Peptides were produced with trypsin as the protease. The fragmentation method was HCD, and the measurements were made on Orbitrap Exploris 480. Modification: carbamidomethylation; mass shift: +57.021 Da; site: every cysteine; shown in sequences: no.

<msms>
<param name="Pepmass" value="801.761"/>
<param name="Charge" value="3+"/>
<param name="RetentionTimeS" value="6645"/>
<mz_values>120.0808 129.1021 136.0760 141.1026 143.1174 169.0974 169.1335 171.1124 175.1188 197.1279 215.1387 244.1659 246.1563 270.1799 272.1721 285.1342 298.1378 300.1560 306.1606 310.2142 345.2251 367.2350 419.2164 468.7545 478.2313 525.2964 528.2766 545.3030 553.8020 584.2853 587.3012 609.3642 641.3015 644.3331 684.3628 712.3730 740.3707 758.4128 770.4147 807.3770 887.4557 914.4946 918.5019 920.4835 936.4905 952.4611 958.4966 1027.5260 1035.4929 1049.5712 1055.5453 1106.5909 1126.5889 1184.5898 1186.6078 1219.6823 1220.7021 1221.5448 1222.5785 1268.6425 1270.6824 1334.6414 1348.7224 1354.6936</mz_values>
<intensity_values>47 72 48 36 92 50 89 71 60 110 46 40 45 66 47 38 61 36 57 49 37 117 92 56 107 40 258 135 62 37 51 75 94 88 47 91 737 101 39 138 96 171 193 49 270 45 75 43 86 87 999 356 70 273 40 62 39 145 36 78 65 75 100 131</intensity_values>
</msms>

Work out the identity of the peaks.
y1 +R = 175.1188, y2 +A = 246.1563, y3 +V = 345.2251, y5 +AE = 545.3030, y7 +NV = 758.4128, y8 +E = 887.4557, y9 +A = 958.4966, y10 +P = 1055.5453, y10++ = 528.2766, y11 +E = 1184.5898, y13 +GI = 1354.6936, b2 +HF = 285.1342, b5 +VEA = 584.2853, b6 +G = 641.3015, b7 +V = 740.3707, b8++ +P = 419.2164, b9 +V = 936.4905, b9++ = 468.7545, b10 +L = 1049.5712, b10++ = 525.2964, b11 +G = 1106.5909, b11++ = 553.8020, b12 +I = 1219.6823, b13 +E = 1348.7224, a7 = 712.3730, PA-CO internal = 141.1026, LG-CO internal = 143.1174, PA internal = 169.0974, VP-CO internal = 169.1335, LG internal = 171.1124, VP internal = 197.1279, EPA internal = 298.1378, VEA internal = 300.1560, PVL internal = 310.2142, PVLG internal = 367.2350, F immonium = 120.0808

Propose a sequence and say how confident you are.
HFVEAGVPVLGIEPAENVAEVAR (high, 99%)
Apparently also in the isolation window: VGILDADIYGPSMPR (2+, m/z 802.41): b3 = 270.1799, y2 = 272.1721, y7 = 807.3770, y9 = 1035.4929, y12 = 1334.6414